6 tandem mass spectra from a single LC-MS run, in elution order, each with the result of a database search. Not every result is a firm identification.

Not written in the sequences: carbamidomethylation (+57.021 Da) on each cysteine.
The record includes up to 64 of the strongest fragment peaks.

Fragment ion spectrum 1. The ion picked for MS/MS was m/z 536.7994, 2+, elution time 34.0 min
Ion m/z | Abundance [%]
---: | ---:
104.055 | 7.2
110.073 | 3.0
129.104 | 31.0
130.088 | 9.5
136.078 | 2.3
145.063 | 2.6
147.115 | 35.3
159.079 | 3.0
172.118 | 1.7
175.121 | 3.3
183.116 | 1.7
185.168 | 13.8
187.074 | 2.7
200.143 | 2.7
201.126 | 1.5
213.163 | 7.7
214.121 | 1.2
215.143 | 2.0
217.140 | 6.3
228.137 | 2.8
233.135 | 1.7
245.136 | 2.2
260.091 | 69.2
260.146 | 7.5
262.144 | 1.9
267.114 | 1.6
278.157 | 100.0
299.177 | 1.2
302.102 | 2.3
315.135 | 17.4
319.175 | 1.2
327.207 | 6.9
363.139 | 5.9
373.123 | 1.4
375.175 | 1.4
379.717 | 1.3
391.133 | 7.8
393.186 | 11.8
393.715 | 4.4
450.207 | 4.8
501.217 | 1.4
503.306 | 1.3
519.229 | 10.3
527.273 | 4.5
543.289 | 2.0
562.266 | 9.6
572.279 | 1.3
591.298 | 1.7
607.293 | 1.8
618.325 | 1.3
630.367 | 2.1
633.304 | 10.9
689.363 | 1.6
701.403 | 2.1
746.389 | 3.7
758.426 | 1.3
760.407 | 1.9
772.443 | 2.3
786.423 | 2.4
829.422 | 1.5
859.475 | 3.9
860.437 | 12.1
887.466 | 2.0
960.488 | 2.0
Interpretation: IVNLAGGEGSR
Estimated probability: 80%
Not ruled out: other 20%
Ions assigned:
175.121 → y(1)
185.168 → a(2)
213.163 → b(2)
319.175 → y(3)
327.207 → b(3)
562.266 → y(6)
633.304 → y(7)
746.389 → y(8)
860.437 → y(9)

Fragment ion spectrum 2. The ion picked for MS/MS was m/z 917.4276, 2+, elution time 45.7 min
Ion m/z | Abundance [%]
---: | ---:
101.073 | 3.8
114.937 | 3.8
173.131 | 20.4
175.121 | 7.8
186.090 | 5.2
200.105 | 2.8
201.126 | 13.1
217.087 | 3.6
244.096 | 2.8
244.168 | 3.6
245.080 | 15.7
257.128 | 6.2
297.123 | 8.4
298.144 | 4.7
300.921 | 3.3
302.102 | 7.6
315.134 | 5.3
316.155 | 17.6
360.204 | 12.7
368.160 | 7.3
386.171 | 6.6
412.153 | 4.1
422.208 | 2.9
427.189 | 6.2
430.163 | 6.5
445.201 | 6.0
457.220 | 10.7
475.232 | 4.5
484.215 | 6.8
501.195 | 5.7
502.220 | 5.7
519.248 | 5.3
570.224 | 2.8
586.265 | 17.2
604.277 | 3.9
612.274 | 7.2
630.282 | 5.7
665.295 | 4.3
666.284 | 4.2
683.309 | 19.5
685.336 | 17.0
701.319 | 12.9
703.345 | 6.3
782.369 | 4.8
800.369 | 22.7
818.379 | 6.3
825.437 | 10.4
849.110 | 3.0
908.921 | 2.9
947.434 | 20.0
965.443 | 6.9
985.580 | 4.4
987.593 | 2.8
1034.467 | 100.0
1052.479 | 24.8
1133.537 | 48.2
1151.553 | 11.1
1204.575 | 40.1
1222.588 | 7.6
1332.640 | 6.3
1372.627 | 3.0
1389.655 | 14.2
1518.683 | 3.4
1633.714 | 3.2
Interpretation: not identified

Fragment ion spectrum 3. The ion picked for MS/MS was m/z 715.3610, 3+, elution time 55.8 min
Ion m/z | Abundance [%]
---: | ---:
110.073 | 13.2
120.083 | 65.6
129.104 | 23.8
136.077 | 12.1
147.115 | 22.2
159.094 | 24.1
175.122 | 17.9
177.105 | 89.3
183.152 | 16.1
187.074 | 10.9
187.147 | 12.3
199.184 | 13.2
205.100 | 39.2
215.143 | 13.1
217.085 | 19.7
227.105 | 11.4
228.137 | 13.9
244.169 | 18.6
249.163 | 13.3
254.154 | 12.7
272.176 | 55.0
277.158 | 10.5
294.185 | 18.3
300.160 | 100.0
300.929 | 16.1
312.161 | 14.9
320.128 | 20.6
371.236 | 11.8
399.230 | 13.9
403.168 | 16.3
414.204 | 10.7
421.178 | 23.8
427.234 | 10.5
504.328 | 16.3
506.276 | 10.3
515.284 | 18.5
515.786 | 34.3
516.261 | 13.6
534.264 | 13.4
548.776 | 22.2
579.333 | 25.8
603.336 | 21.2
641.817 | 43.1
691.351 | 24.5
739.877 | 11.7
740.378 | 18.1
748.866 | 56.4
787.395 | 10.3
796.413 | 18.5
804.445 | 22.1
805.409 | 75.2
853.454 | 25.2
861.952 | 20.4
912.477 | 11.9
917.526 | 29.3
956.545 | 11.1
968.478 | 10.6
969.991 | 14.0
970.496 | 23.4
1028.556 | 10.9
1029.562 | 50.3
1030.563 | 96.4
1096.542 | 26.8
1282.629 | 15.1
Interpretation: GFDTLIDVWGADHHGYIAR at M+1
Estimated probability: 99%
Not ruled out: nothing close
Ions assigned:
110.073 → imm H
120.083 → imm F
136.077 → imm Y
159.094 → imm W
175.122 → y(1)
177.105 → a(2)
187.074 → internal AD
187.147 → internal TL-CO
205.100 → b(2)
215.143 → internal TL
217.085 → internal DT
249.163 → internal YI-CO
277.158 → internal YI
320.128 → b(3)
403.168 → b(4)-H2O
421.178 → b(4)
427.234 → y(7)²⁺
534.264 → b(5)
548.776 → y(10)²⁺
579.333 → y(5)
641.817 → y(11)²⁺
691.351 → y(12)²⁺
748.866 → y(13)²⁺
805.409 → y(14)²⁺
853.454 → y(7)
861.952 → y(15)²⁺
912.477 → y(16)²⁺
968.478 → y(8)
969.991 → y(17)²⁺
970.496 → y(17)²⁺ M+1
1096.542 → y(10)
1282.629 → y(11)

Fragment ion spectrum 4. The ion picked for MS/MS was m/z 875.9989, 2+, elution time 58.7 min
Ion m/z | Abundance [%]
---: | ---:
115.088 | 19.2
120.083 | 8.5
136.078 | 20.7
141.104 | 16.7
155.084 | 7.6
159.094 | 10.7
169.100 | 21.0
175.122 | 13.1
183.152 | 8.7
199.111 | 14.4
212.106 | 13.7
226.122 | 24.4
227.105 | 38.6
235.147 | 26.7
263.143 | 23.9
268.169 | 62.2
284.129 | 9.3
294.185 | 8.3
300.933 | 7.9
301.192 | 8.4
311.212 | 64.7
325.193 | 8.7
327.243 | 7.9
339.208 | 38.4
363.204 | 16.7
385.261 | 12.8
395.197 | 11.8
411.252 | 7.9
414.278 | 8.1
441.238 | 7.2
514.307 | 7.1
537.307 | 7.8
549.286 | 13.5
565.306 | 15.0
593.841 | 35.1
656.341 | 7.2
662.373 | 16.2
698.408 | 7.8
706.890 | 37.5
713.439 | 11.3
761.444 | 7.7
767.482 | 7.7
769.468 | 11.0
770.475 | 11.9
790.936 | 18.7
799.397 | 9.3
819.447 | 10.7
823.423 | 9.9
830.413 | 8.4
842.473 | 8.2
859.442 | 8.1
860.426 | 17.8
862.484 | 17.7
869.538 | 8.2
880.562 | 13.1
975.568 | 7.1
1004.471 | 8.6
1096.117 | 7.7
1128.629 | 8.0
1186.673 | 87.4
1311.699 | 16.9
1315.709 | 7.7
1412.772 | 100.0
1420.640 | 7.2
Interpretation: LGPAPEPNLTVLWSTR
Estimated probability: 90%
Not ruled out: nothing close
Ions assigned:
141.104 → internal PA-CO
155.084 → internal GP
159.094 → imm W
169.100 → internal PA
175.122 → y(1)
199.111 → internal PE-CO
212.106 → internal PN
226.122 → internal GPA
227.105 → internal PE
268.169 → b(3)
311.212 → a(4)
325.193 → internal PNL
339.208 → b(4)
363.204 → y(3)
395.197 → internal PAPE
537.307 → a(6)
549.286 → y(4)
565.306 → b(6)
593.841 → y(10)²⁺
662.373 → y(5)
706.890 → y(12)²⁺
761.444 → y(6)
790.936 → y(14)²⁺
819.447 → y(15)²⁺
862.484 → y(7)
975.568 → y(8)
1186.673 → y(10)
1315.709 → y(11)
1412.772 → y(12)

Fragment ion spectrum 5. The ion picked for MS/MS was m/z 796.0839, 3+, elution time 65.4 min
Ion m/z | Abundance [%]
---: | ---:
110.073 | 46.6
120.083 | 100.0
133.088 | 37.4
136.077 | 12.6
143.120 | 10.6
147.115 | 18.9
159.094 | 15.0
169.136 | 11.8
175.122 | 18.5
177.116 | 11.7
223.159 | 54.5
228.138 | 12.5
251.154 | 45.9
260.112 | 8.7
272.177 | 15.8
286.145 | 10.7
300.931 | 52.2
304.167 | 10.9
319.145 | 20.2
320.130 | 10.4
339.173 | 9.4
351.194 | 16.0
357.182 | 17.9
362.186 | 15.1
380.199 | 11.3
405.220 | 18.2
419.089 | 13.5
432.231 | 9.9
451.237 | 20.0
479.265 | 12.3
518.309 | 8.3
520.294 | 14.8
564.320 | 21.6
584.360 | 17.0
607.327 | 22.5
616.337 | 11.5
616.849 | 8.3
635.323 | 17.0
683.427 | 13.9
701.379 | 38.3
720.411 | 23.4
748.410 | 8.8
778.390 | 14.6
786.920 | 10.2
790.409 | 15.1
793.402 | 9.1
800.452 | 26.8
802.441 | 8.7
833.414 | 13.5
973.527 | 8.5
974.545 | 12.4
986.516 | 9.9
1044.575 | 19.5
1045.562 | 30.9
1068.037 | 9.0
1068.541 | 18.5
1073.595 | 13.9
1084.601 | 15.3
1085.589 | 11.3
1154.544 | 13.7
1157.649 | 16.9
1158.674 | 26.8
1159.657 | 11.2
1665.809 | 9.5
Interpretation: HIEVQIFGDDFGNIVHLFER at M+1
Estimated probability: 99%
Not ruled out: nothing close
Ions assigned:
110.073 → imm H
120.083 → imm F
175.122 → y(1)
223.159 → a(2)
228.138 → internal VQ
251.154 → b(2)
304.167 → y(2)
319.145 → internal FGN
320.130 → internal FGD
339.173 → internal EVQ-H2O
351.194 → y(5)²⁺
357.182 → internal EVQ
362.186 → b(3)-H2O
380.199 → b(3)
432.231 → internal FGNI
451.237 → y(3)
479.265 → b(4)
564.320 → y(4)
607.327 → b(5)
616.337 → y(10)²⁺
701.379 → y(5)
720.411 → b(6)
793.402 → b(14)²⁺
800.452 → y(6)
833.414 → y(14)²⁺
1068.037 → y(18)²⁺
1068.541 → y(18)²⁺ M+1
1084.601 → y(9)
1154.544 → b(10)
1665.809 → y(14)

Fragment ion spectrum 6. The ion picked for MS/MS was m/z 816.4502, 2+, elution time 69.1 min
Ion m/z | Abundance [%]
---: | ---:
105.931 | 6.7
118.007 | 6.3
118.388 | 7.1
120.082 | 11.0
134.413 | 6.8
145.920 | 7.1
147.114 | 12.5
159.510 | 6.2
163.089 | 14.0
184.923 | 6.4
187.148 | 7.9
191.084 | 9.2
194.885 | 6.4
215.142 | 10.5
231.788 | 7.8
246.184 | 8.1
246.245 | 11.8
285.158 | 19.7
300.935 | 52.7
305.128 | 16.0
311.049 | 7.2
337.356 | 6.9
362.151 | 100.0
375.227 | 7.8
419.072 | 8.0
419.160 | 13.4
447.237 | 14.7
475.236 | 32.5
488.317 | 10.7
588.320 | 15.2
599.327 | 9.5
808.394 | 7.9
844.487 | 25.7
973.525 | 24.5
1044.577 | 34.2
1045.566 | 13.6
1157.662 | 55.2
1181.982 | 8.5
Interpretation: [+43.0058]-FNGILAEGAEVIEVK
Estimated probability: 90%
Not ruled out: nothing close
Ions assigned:
120.082 → imm F
147.114 → y(1)
163.089 → a(1)
191.084 → b(1)
246.184 → y(2)
285.158 → internal NGI
305.128 → b(2)
362.151 → b(3)
375.227 → y(3)
475.236 → b(4)
488.317 → y(4)
588.320 → b(5)
844.487 → y(8)
973.525 → y(9)
1044.577 → y(10)
1157.662 → y(11)

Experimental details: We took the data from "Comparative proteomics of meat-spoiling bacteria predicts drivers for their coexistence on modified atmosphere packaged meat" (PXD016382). Sample conditions: material: bacterial cells; medium: meat simulation medium; time: exponential growth phase. Proteins were subjected to digestion with trypsin. Instrument = Q Exactive HF-X; fragmentation = HCD.